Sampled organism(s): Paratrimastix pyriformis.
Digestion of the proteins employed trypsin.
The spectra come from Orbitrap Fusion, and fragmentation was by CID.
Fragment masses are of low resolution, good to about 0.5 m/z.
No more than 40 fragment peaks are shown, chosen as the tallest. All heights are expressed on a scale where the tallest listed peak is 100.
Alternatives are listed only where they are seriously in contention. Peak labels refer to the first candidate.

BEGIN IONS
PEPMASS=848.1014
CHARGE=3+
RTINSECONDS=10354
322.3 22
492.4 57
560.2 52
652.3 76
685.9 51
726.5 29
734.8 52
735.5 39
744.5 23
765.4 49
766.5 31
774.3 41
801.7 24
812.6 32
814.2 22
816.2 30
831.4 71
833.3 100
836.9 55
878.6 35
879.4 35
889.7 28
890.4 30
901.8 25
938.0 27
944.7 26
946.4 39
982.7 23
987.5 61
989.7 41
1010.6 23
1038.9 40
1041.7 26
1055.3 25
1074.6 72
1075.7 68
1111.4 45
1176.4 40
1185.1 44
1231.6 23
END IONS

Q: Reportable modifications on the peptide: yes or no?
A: Yes. Mods: a TMT 6/10/11-plex tag on the N-terminus and carbamidomethylation on C15.

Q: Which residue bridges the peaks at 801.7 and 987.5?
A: The spacing comes out at 185.8. That corresponds to tryptophan (W), residue mass 186.1.

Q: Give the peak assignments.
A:
| m/z | ion |
|---|---|
| 322.3 | y2 |
| 492.4 | y4 |
| 652.3 | y5 |
| 765.4 | y6 |
| 878.6 | y7 |
| 1041.7 | y8 |
| 734.8 | y12++ |
| 801.7 | b5 |
| 987.5 | b6 |
| 1074.6 | b7 |
| 833.3 | b12++ |
| 889.7 | b13++ |
| 946.4 | b14++ |
| 1111.4 | b17++ |
| 766.5 | y6 isotope |

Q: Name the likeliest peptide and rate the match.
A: (+229.16)-IETLDWSPDSQYILC(+57.02)GLFR 0.99

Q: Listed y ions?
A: y2, y4, y5, y6, y7, y8 and y12.